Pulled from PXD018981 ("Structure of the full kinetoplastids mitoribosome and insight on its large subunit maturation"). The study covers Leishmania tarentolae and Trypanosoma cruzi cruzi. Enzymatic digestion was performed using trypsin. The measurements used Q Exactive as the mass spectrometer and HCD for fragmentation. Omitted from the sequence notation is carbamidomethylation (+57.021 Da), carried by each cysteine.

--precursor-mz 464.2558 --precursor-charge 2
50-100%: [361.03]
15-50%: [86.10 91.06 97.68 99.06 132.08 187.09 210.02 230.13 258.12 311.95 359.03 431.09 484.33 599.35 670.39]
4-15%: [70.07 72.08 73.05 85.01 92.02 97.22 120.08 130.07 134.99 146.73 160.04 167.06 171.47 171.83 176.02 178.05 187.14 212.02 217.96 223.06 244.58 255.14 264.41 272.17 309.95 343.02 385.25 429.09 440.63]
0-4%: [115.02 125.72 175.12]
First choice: AWADVLPR (99%)
Mods: none; Theoretical neutral mass: 926.4974 Da; Explained intensity: 28%; Cleavages seen: 6 of 7; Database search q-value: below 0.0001; Protein's organism: Leishmania tarentolae
Peak identities:
m/z 70.07: immonium P
m/z 72.08: immonium V
m/z 86.10: immonium L/I
m/z 175.12: y1+
m/z 230.13: a2+
m/z 255.14: y2-NH3+
m/z 258.12: b2+
m/z 272.17: y2+
m/z 385.25: y3+
m/z 484.33: y4+
m/z 599.35: y5+
m/z 670.39: y6+